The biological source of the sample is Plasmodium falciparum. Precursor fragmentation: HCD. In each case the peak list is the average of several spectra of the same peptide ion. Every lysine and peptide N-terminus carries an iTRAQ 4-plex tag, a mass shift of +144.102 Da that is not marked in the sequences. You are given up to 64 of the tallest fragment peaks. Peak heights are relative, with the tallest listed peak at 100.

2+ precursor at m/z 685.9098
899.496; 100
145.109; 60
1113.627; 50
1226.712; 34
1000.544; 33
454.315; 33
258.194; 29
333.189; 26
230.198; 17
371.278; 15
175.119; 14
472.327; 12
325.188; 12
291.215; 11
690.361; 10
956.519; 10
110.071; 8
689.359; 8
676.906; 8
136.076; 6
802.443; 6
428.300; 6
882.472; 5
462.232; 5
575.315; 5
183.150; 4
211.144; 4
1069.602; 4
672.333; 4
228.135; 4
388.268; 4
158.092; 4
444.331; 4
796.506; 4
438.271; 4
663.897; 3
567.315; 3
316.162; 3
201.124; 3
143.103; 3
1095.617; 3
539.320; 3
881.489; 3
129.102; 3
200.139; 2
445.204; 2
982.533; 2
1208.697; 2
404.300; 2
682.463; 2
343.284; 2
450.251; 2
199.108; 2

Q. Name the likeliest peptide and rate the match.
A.
#1 ILTPLNIEGTR (confident)

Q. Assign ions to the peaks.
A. intact tag 145.109, y1-NH3 158.092, y1 175.119, int PL-CO 183.150, int TP 199.108, int LN-CO 200.139, int PL 211.144, int LN 228.135, a1 230.198, b1 258.194, y3-NH3 316.162, int PLN 325.188, y3 333.189, a2 343.284, b2 371.278, int PLNI 438.271, a3 444.331, y4-NH3 445.204, y8(2+) 450.251, b3-H2O 454.315, y4 462.232, b3 472.327, int PLNIE 567.315, y5 575.315, y6-NH3 672.333, precursor-H2O(2+) 676.906, b5 682.463, y6 689.359, b6 796.506, y7 802.443, y8-H2O 881.489, y8-NH3 882.472, y8 899.496, y9-H2O 982.533, y9 1000.544, y10 1113.627

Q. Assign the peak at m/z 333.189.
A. You are looking at y3 at m/z 333.189, which corresponds to the last 3 residues (GTR), charge 1+.

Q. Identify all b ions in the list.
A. b1, b2, b3, b5 and b6.